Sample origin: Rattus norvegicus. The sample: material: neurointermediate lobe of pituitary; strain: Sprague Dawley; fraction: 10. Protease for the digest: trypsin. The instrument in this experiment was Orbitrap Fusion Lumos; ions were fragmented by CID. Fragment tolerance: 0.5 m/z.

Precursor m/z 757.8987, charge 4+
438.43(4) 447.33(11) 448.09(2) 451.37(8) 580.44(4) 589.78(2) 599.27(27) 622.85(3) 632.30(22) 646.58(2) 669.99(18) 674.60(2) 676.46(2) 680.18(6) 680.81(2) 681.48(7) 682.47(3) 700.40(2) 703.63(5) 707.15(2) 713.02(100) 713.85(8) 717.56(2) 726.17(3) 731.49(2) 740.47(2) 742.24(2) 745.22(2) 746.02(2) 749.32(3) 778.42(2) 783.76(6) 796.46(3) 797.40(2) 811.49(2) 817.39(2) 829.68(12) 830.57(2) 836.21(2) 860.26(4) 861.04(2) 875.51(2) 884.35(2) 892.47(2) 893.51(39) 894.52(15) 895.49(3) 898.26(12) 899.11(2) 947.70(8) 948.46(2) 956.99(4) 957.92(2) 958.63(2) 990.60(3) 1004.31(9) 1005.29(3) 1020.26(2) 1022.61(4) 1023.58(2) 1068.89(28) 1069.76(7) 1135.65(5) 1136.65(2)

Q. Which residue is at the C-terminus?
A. Residue: lysine (K).

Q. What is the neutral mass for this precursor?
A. Applying (m/z − 1.00728) × 4 yields 3027.566 Da.

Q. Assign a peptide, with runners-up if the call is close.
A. (+304.21)-RELEGEQPDGLEHVLEPDTEK(+304.21)
Chance of being right: 99%
Also possible: n/a

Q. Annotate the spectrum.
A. {"713.02": "b16+++", "893.51": "y5", "1068.89": "b16++", "599.27": "b13+++", "632.30": "b14+++", "669.99": "b15+++", "894.52": "y5 isotope", "898.26": "b13++", "829.68": "b12++", "447.33": "y5++", "1004.31": "b15++", "451.37": "y1", "947.70": "b14++", "681.48": "y3", "703.63": "b3", "1135.65": "y7", "580.44": "y2", "1022.61": "y6", "796.46": "y4", "682.47": "y3 isotope", "990.60": "a6", "1136.65": "y7 isotope", "836.21": "y12++", "875.51": "y5-H2O", "1023.58": "y6 isotope", "797.40": "y4 isotope"}

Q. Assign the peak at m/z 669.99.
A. m/z 669.99 is b15+++: the first 15 residues (RELEGEQPDGLEHVL), charge 3+.